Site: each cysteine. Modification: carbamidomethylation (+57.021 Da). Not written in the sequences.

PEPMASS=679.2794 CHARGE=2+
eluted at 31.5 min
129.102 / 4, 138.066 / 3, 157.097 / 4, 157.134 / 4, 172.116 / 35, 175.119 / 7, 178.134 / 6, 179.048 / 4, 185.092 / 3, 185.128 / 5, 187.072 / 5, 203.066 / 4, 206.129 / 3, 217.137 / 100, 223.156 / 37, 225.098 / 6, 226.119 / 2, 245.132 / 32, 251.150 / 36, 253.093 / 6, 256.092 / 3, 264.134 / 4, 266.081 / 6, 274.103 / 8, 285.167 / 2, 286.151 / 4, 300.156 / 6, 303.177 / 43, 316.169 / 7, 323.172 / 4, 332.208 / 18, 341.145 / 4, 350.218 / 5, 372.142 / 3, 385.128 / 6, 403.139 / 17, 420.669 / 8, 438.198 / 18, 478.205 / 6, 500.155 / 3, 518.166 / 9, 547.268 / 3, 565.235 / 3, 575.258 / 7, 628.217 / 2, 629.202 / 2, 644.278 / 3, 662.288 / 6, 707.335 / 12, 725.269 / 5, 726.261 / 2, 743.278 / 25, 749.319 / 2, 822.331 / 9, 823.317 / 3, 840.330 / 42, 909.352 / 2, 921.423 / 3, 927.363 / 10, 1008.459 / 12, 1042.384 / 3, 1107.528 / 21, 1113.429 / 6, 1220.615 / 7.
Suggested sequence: MLADSPPQDHSC (prob. 99%)
Theoretical neutral mass: 1356.5438 Da | Bond coverage: 9 of 11 | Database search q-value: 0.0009 | Neutral mass: 1356.544 Da | Order not fixed by the main ion series: M1-L2, P7-Q8
Matched peaks: 179.05 [y1] | 266.08 [y2] | 403.14 [y3] | 518.17 [y4] | 743.28 [y6] | 372.14 [y6 2+] | 840.33 [y7] | 420.67 [y7 2+] | 927.36 [y8] | 1042.38 [y9] | 1113.43 [y10] | 245.13 [b2] | 316.17 [b3] | 385.13 [y3-H2O] | 500.16 [y4-H2O] | 628.22 [y5-H2O] | 629.20 [y5-NH3] | 725.27 [y6-H2O] | 909.35 [y8-H2O] | 217.14 [a2] | 157.10 [int SP-CO] | 157.13 [int LA-CO] | 185.09 [int SP] | 185.13 [int LA] | 187.07 [int AD] | 203.07 [int DS] | 225.10 [int HS] | 226.12 [int PQ] | 253.09 [int DH] | 256.09 [int ADS-H2O] | 274.10 [int ADS] | 300.16 [int LAD] | 323.17 [int PPQ] | 341.15 [int PQD] | 438.20 [int PPQD] | 478.21 [int PQDH] | 565.24 [int PQDHS] | 575.26 [int PPQDH] | 662.29 [int PPQDHS]

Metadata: The proteins were cleaved with trypsin. Data acquired on Q Exactive.